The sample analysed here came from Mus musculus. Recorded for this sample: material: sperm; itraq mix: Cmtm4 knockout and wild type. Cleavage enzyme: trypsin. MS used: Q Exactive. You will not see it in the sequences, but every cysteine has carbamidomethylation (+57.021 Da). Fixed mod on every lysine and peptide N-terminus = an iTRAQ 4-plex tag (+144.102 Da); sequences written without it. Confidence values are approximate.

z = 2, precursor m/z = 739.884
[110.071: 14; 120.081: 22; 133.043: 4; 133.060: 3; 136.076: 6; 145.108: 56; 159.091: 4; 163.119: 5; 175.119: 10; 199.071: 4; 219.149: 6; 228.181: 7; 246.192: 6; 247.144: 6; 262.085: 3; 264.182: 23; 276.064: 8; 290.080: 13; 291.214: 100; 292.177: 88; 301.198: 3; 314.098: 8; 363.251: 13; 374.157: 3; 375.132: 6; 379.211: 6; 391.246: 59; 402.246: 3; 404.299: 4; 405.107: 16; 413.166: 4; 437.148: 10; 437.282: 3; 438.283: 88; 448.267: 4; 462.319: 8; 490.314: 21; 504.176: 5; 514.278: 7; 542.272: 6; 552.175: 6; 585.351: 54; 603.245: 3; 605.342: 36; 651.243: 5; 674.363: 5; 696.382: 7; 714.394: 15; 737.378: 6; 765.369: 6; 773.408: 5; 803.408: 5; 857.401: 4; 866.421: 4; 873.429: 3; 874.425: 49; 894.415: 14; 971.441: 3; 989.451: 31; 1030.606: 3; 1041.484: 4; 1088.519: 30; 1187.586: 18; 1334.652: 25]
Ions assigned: 120.081: imm(F) | 133.043: imm(C(cam)) | 145.108: tag ion | 262.085: internal CE-CO | 264.182: a1 | 276.064: internal DC | 290.080: internal CE | 291.214: y1 | 292.177: b1 | 363.251: a2 | 375.132: internal VDC | 391.246: b2 | 405.107: internal DCE | 437.148: internal CEF | 438.283: y2 | 462.319: a3 | 490.314: b3 | 504.176: internal VDCE | 552.175: internal DCEF | 585.351: y3 | 605.342: b4 | 696.382: y4-H2O | 714.394: y4 | 737.378: a5 | 765.369: b5 | 857.401: y5-NH3 | 866.421: a6 | 874.425: y5 | 894.415: b6 | 971.441: y6-H2O | 989.451: y6 | 1041.484: b7 | 1088.519: y7 | 1187.586: y8
First choice: FVVDCEFFK
Probability: 99%
Modifications: only the fixed ones; Molecular formula: C65[13C]6H103N13[15N]2O17S; Share of listed intensity explained: 83%; Bonds covered: 8 of 8; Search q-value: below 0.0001; Source protein: GPI inositol-deacylase (Pgap1, Q3UUQ7); Residues: 451-459; Species: Mus musculus; Observed mass: 1477.753 Da